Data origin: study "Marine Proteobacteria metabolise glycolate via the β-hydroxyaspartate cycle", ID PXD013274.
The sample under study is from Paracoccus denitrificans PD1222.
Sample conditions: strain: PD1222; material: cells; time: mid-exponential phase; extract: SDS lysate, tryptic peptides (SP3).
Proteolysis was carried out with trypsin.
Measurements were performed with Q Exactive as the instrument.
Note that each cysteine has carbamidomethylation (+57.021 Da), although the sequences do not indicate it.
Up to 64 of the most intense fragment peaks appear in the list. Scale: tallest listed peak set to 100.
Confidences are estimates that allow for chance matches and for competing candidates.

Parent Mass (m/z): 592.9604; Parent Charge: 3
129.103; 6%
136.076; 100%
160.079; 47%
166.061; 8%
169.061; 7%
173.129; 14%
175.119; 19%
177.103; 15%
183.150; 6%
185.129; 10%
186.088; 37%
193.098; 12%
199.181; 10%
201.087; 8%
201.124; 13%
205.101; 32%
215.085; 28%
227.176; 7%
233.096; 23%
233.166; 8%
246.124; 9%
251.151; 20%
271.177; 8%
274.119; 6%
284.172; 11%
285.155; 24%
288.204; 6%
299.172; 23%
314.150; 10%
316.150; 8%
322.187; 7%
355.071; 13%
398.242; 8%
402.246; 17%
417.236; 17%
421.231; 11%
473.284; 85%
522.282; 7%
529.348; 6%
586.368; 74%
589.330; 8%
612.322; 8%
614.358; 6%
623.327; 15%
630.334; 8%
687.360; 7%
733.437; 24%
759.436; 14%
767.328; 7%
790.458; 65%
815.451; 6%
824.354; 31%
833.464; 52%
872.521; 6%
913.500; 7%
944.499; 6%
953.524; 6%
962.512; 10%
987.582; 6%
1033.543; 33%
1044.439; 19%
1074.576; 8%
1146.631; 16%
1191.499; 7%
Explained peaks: {"imm(Y)": 136.076, "y4": 473.284, "y5": 586.368, "y7": 790.458, "internal-AN": 186.088, "b8": 824.354, "y6": 733.437, "internal-IAN": 299.172, "b2": 251.151, "y1": 175.119, "b10": 1044.439, "y3": 402.246, "internal-IA": 185.129, "y2-NH3": 271.177, "b3": 322.187, "b7": 767.328, "b11": 1191.499, "y2": 288.204, "y8": 953.524}
Likeliest peptide: IHADNTDGYGFIANIR
Estimated probability: 0.99
PTMs: none | Elemental formula: C78H117N23O25 | Calculated mass: 1775.8591 Da | Precursor mass error: +0.2 ppm | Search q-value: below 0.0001 | Organism: Paracoccus denitrificans | Precursor neutral mass: 1775.859 Da | Stretches of unproven order: I1-H2, D4-D7
Probable co-eluting peptide: MTVGQIIAEPLTTHHK (3+), giving b2 233.096, y2 284.172, y3 421.231, y4 522.282, y5 623.327, y7 833.464, y8 962.512, y9 1033.543, y10 1146.631